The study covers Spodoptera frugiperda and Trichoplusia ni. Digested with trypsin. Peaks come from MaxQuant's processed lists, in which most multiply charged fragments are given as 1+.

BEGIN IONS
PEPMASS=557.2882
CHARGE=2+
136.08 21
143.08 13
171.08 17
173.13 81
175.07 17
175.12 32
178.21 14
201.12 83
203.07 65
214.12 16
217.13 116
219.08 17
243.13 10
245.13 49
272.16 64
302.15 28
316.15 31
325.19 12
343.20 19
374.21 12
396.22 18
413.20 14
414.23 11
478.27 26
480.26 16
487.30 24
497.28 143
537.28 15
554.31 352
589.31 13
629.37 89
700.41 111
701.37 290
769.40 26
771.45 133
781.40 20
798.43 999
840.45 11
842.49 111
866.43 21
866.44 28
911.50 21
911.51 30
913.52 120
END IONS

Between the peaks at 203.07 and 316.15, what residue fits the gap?
That is a gap of 113.08, so it matches leucine or isoleucine (L/I) (residue mass 113.08).

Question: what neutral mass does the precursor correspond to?
1112.562 Da [(m/z − 1.00728) × 2].

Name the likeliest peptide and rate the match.
SDLPFGPPQR - firm

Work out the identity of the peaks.
y7 798.43
y5 554.31
y6 701.37
y4 497.28
int. PF-CO 217.13
b2 203.07
int. PF 245.13
y1 175.12
b3 316.15
y8 911.51
int. PFG 302.15
y7-NH3 781.40
a2 175.07
y4-NH3 480.26
y5-NH3 537.28
b4 413.20

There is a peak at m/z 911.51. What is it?
That peak, m/z 911.51, is y8: the last 8 residues (LPFGPPQR), charge 1+.

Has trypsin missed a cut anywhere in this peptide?
None.

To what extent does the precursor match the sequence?
The theoretical m/z is 557.2880, which gives an error of +0.3 ppm.